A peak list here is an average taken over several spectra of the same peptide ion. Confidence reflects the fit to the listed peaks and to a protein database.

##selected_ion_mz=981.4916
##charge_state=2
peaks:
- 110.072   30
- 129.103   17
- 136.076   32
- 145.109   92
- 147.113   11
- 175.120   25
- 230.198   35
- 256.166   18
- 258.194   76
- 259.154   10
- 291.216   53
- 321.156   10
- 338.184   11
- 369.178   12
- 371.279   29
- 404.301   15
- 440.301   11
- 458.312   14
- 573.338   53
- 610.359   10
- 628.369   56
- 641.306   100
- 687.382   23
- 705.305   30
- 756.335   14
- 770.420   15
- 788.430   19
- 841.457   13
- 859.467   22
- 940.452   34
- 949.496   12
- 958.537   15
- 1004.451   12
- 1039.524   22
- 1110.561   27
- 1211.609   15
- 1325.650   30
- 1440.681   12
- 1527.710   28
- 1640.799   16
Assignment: (itraq4)-IISDNTAVALDYGM(ox)YR
Certainty: 0.99
Other candidates: none
Mods: an iTRAQ 4-plex tag on the N-terminus and oxidation on M14
Chemical formula: C83[13C]3H136N21[15N]O28S
Stretches of unproven order: A9-D11, Y12-M14
Explained peaks:
y1	175.120
y2	338.184
y5	705.305
y8	1004.451
b1	258.194
b2	371.279
b3	458.312
b4	573.338
b5	687.382
b6	788.430
b7	859.467
b8	958.537
y2-NH3	321.156
y5-CH4SO	641.306
y6-CH4SO	756.335
y8-CH4SO	940.452
y9-CH4SO	1039.524
y10-CH4SO	1110.561
y11-CH4SO	1211.609
y12-CH4SO	1325.650
y13-CH4SO	1440.681
y14-CH4SO	1527.710
y15-CH4SO	1640.799
b3-H2O	440.301
b6-H2O	770.420
b7-H2O	841.457
a1	230.198
prec-CH4SO 2+	949.496
immonium Y	136.076
tag ion	145.109

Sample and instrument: The sample comes from Plasmodium falciparum. Tandem mass spectra were obtained by HCD.